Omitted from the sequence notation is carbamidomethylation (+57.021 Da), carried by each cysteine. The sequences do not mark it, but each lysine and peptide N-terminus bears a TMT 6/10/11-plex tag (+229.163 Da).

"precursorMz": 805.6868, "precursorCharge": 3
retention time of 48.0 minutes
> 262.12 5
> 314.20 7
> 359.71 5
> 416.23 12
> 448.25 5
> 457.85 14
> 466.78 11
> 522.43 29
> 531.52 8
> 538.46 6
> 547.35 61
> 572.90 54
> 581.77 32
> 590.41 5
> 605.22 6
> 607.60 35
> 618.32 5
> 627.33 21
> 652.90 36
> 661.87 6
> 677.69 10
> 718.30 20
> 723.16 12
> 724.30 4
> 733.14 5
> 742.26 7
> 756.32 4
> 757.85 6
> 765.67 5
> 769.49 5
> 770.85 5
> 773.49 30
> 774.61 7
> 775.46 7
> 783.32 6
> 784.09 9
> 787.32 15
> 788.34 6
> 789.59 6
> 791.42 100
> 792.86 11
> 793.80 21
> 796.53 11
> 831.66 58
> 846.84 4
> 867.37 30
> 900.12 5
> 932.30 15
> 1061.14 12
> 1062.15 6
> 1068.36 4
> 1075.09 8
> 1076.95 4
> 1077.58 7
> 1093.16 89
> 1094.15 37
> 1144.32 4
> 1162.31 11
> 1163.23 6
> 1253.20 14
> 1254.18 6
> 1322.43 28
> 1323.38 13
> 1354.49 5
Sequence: SCQLITETCPEGSDCGESR, confident
Monoisotopic mass: 2414.0351 Da
Matched intensity: 54%
Backbone bonds with an ion: 10 of 18
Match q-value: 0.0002
From protein: Astrotactin-1 (ASTN1, O14525)
Protein positions: 706-724
Peak assignments: y2 at 262.12 | b5^2 at 416.23 | b6^2 at 466.78 | y10^2 at 547.35 | b8^2 at 581.77 | b3 at 605.22 | y11^2 at 627.33 | b9-H2O^2 at 652.90 | b9^2 at 661.87 | y12^2 at 677.69 | b4 at 718.30 | y6 at 723.16 | y6 13C at 724.30 | y13-H2O^2 at 733.14 | y13^2 at 742.26 | b11-H2O^2 at 765.67 | y14-NH3^2 or y14-H2O^2 at 784.09 | y14^2 at 792.86 | b13^2 at 846.84 | y8 at 867.37 | b6 at 932.30 | b7 at 1061.14 | b7 13C at 1062.15 | b17-H2O^2 at 1068.36 | b17^2 at 1077.58 | y10 at 1093.16 | y10 13C at 1094.15 | b8-H2O at 1144.32 | b8 at 1162.31 | b8 13C at 1163.23 | y11 at 1253.20 | y11 13C at 1254.18 | b9 at 1322.43 | b9 13C at 1323.38 | y12 at 1354.49

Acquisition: The material is from Homo sapiens. Experimental condition: run type: fraction series; material: hiPSC-derived pancreatic endocrine cells and adult pancreatic islets (mixed in TMT pool); extract: basic pH reversed-phase peptide fraction. For digestion, trypsin was used. The measurements used Orbitrap Fusion as the mass spectrometer and CID for fragmentation. MS2 resolution: low (0.5 m/z tolerance).